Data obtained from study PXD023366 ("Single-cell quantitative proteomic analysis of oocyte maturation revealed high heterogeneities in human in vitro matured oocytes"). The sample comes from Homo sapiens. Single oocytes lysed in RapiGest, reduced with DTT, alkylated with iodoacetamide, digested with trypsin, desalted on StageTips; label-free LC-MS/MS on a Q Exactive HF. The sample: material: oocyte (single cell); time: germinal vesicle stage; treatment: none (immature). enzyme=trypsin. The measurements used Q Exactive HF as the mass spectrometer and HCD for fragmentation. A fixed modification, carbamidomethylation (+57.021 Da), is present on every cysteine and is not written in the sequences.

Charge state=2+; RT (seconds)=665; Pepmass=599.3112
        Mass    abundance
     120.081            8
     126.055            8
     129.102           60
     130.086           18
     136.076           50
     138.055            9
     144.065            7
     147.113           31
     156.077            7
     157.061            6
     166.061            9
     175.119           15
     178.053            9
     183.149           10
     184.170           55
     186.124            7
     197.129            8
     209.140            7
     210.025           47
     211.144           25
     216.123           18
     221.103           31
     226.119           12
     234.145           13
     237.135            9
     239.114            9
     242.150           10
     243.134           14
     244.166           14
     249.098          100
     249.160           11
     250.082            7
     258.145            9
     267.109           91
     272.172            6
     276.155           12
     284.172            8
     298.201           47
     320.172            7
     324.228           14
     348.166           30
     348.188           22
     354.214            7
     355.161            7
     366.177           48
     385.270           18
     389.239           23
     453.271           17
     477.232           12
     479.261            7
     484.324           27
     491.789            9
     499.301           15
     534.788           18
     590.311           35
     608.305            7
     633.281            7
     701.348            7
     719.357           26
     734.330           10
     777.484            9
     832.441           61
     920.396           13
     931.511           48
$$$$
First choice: EHVLELENSK [very strong, 99%]
Molecular formula: C51H84N14O19
Theoretical neutral mass: 1196.6037 Da
Mass error: +3.4 ppm
Matched intensity: 51%
Backbone bonds with an ion: 9 of 9
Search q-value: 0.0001
Source protein: A-kinase anchor protein 1, mitochondrial (AKAP1, Q92667)
Location: 223-232
Neutral mass: 1196.608 Da
Order not fixed by the main ion series: none
Annotation: y1 (147.113); y2 (234.145); y3 (348.188); y4 (477.232); y5 (590.311); y6 (719.357); y7 (832.441); y8 (931.511); y9++ (534.788); b2 (267.109); b3 (366.177); b4 (479.261); b5 (608.305); y1-H2O (129.102); y1-NH3 (130.086); y6-H2O (701.348); b2-H2O (249.098); b3-H2O (348.166); a2 (239.114); internal HV-CO (209.140); internal HV (237.135); internal LE (243.134)